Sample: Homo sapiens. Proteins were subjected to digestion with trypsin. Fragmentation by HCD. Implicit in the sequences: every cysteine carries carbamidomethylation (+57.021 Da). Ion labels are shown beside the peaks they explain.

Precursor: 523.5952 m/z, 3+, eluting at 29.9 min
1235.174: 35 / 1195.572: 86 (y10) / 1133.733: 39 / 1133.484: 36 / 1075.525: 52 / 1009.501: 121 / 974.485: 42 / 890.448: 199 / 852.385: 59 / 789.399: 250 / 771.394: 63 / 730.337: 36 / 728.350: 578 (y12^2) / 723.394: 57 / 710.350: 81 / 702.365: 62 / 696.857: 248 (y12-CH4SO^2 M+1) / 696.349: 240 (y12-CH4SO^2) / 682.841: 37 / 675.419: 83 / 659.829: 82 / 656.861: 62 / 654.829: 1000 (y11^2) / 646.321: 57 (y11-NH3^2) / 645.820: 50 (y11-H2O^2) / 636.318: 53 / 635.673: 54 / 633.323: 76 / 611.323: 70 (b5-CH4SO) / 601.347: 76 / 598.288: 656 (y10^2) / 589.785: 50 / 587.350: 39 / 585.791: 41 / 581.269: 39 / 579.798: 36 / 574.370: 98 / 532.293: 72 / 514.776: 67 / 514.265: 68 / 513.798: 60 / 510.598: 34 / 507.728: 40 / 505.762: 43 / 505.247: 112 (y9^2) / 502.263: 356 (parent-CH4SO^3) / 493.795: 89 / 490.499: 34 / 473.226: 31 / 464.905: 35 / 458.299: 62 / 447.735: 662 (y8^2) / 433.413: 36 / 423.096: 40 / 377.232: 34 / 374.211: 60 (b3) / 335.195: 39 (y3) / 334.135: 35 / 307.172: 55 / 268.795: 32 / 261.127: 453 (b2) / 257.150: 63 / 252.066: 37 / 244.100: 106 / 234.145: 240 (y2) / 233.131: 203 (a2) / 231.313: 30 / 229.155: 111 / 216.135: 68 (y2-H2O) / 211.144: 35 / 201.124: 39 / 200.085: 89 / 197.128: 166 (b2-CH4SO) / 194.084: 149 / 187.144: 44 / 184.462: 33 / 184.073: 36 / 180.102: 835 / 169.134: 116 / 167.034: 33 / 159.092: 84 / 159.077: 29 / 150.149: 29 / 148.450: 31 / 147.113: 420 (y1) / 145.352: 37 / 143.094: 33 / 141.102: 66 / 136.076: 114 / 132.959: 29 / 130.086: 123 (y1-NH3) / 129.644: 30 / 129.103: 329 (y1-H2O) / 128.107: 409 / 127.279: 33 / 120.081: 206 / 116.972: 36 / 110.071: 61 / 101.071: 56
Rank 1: LM(+15.99)IWDTRSNTTSK
Estimated confidence: firm
Modifications: oxidation on M2
Calculated monoisotopic mass: 1567.7664 Da
Mass error: -1.7 ppm
Backbone bonds with an ion: 8 of 12
Neutral mass: 1567.764 Da
Order not fixed by the main ion series: T6-T10